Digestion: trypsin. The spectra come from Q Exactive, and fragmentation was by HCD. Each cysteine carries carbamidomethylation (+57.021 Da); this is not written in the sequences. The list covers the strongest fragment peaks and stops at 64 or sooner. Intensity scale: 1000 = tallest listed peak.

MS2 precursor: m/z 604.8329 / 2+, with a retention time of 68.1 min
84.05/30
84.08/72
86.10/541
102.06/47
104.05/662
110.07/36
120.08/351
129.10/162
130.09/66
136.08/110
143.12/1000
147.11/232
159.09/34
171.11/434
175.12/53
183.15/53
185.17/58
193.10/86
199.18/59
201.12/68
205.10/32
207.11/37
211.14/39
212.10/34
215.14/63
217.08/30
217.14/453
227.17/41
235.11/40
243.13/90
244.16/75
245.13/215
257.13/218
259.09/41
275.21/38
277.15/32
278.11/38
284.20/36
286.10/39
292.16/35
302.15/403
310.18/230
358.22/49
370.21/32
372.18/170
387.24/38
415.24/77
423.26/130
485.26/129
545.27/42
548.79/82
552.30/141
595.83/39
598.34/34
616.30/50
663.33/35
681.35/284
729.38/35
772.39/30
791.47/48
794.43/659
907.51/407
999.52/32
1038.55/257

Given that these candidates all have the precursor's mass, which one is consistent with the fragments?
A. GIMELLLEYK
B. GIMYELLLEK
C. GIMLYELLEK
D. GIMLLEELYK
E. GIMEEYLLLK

D, sequence GIMLLEELYK.

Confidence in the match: secure
Assigned peaks: y1 = 147.11 | y2 = 310.18 | y3 = 423.26 | y4 = 552.30 | y5 = 681.35 | y6 = 794.43 | y7 = 907.51 | y8 = 1038.55 | b2 = 171.11 | b3 = 302.15 | b4 = 415.24 | y1-H2O = 129.10 | y1-NH3 = 130.09 | y2-H2O = 292.16 | y5-H2O = 663.33 | a2 = 143.12 | a4 = 387.24 | parent-H2O 2+ = 595.83 | int(LL-CO) = 199.18 | int(LE-CO) = 215.14 | int(IM-CO) = 217.14 | int(LL) = 227.17 | int(LE) = 243.13 | int(IM) = 245.13 | int(EE) = 259.09 | int(LY) = 277.15 | int(IML) = 358.22 | int(LEE) = 372.18 | int(LLEE) = 485.26 | imm. E-H2O = 84.05 | imm. K-NH3 = 84.08 | imm. L/I = 86.10 | imm. E = 102.06 | imm. M = 104.05 | imm. Y = 136.08